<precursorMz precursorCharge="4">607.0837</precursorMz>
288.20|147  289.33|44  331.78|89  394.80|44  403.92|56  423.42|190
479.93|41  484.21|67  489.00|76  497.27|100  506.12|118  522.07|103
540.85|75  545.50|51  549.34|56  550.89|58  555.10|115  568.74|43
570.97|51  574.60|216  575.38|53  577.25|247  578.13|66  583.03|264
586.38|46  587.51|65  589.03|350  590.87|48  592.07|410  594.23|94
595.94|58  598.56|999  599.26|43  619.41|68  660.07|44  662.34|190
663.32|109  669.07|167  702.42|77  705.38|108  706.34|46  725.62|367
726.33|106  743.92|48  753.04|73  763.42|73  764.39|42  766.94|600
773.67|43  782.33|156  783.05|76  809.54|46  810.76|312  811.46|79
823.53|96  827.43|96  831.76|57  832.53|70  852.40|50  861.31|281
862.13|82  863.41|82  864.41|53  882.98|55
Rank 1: [+229.1629]-EFAQTGIIVHTHVTPYQVR
Estimated probability: 98%
Formula: C108[13C]4H174N29[15N]O30; Precursor error: -2.5 ppm; Share of listed intensity explained: 40%; Order not fixed by the main ion series: E1-F2, T11-V13, P15-R19
Peak assignments: 725.62 y12++, 589.03 b14+++, 810.76 y14++, 861.31 y15++, 577.25 b3, 574.60 y15+++, 662.34 y5, 669.07 y11++, 782.33 b12++ or y13++, 506.12 b2, 555.10 b13+++, 705.38 b4, 522.07 b12+++ or y13+++, 331.78 y5++, 863.41 b6, 763.42 y6, 619.41 y10++, 578.13 b3 13C, 550.89 y9++, 864.41 b6 13C, 706.34 b4 13C, 764.39 y6 13C

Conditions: This sample is of Homo sapiens origin. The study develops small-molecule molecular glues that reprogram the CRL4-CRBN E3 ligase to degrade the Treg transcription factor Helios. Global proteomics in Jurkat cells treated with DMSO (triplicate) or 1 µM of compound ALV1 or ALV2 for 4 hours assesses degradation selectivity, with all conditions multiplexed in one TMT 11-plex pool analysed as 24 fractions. Recorded for this sample: run type: fraction series; strain: Jurkat; material: cells; health: T-cell acute lymphoblastic leukemia cell line; time: 4 hours; tmt channels: vehicle (DMSO) x3, ALV1 1 µM, ALV2 1 µM; fraction: 2. Cleavage enzyme: trypsin. Peptides were fragmented with CID and the spectra were recorded on Orbitrap Fusion Lumos. Fragments were measured at unit resolution, so match them within 0.5 m/z.